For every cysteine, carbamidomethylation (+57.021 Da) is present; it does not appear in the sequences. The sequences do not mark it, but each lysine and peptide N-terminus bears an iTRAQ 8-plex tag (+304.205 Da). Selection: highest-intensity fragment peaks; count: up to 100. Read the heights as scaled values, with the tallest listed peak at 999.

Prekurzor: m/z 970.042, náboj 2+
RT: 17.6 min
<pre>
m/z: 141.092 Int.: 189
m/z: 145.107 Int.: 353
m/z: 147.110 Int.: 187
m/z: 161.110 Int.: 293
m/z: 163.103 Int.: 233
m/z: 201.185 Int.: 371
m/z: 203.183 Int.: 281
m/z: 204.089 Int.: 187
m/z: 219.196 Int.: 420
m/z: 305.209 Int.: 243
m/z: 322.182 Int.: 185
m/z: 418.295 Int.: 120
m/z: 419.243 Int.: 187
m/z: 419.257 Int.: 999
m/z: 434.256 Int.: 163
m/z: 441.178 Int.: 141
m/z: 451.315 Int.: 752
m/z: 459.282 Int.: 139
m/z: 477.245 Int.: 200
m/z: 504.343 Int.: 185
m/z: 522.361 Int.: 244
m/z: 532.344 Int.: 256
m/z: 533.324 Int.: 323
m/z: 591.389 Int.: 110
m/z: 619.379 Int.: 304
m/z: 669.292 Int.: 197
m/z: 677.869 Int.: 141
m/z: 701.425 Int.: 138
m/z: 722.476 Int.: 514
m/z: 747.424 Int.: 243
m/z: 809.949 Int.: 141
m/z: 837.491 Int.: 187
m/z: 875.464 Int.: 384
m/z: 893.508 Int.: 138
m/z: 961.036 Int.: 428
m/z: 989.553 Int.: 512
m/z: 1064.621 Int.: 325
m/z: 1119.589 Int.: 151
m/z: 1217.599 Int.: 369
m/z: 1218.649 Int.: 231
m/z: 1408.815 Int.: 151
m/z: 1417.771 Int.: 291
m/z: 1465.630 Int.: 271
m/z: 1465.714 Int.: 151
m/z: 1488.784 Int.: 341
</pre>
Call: NLSQQNLN(deam)SLAK
Certainty: secure
Mods: deamidation on N8; Bond coverage: 10 of 11; Measured neutral mass: 1938.069 Da; Residues whose order the peaks leave open: S9-L10
Ion assignments: 305.21 (cleaved tag) | 419.26 (b1+) | 451.32 (y1+) | 504.34 (a2+) | 522.36 (y2+) | 532.34 (b2+) | 591.39 (a3+) | 619.38 (b3+) | 722.48 (y4+) | 747.42 (b4+) | 837.49 (y5+) | 875.46 (b5+) | 961.04 (precursor-H2O++) | 989.55 (b6+) | 1064.62 (y7+) | 1217.60 (b8+) | 1417.77 (b10+) | 1488.78 (b11+)

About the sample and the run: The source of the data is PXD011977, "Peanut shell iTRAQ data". The material is from Arachis hypogaea. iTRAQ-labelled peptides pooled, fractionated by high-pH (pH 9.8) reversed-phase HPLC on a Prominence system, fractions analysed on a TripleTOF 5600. Experimental condition: run type: fraction series; material: shell; extract: high-pH reversed-phase peptide fraction; itraq channels: mixed treatment conditions. Proteolytic enzyme: trypsin. The peptides were measured on TripleTOF 5600.